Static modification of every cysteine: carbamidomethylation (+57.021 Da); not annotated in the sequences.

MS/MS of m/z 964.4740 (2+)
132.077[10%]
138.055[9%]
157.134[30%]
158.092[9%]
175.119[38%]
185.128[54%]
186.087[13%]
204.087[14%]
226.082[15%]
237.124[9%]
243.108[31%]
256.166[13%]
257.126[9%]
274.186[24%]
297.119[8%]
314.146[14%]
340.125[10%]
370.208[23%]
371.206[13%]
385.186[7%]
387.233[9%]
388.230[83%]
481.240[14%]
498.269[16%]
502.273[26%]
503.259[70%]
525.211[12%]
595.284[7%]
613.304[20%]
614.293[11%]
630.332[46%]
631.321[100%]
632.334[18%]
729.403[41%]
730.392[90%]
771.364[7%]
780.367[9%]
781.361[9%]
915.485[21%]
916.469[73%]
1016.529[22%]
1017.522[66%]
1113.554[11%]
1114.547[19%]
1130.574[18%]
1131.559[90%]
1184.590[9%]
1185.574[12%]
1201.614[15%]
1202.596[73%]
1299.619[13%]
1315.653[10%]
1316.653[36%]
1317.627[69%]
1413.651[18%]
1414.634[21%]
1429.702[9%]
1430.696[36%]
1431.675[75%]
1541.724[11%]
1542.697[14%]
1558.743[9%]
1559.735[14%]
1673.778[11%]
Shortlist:
- LAANQDNANTWVQNNVR: firm
PTMs: none
Calculated monoisotopic mass: 1926.9296 Da
Explained intensity: 41%
Cleavages seen: 15 of 16
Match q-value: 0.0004
Organism: Olea europaea
Observed mass: 1926.933 Da
Residues whose order the peaks leave open: L1-A2
Peak identities: y1 175.119 | y2 274.186 | y3 388.230 | y4 502.273 | y5 630.332 | y6 729.403 | y7 915.485 | y8 1016.529 | y9 1130.574 | y10 1201.614 | y11 1315.653 | y12 1430.696 | y13 1558.743 | b2 185.128 | b3 256.166 | b4 370.208 | b5 498.269 | b6 613.304 | y1-NH3 158.092 | y3-NH3 371.206 | y9-NH3 1113.554 | y10-NH3 1184.590 | y12-NH3 1413.651 | y13-NH3 1541.724 | y13-NH3^2 771.364 | b5-NH3 481.240 | b6-H2O 595.284 | b8-H2O 780.367 | b8-NH3 781.361 | a2 157.134 | internal AAN 257.126 | internal ANQ 314.146 | internal AANQ 385.186 | y13 isotope 1559.735

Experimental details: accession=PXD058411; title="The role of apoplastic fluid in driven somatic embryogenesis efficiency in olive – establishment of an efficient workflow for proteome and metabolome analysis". The sample comes from Olea europaea subsp. europaea. Conditioned medium centrifuged, filtered (0.45/0.22 µm), lyophilized, TCA/acetone precipitated (or loaded directly), S-Trap trypsin digestion, C18 StageTip cleanup; nanoLC on 50 cm C18, 90 min gradient, Orbitrap Exploris 240 positive DDA top20 HCD. Recorded for this sample: strain: cultivar Galega vulgar, embryogenic line; material: conditioned culture medium (secretome). The proteins had been digested by trypsin. The instrument in this experiment was Orbitrap Exploris 240.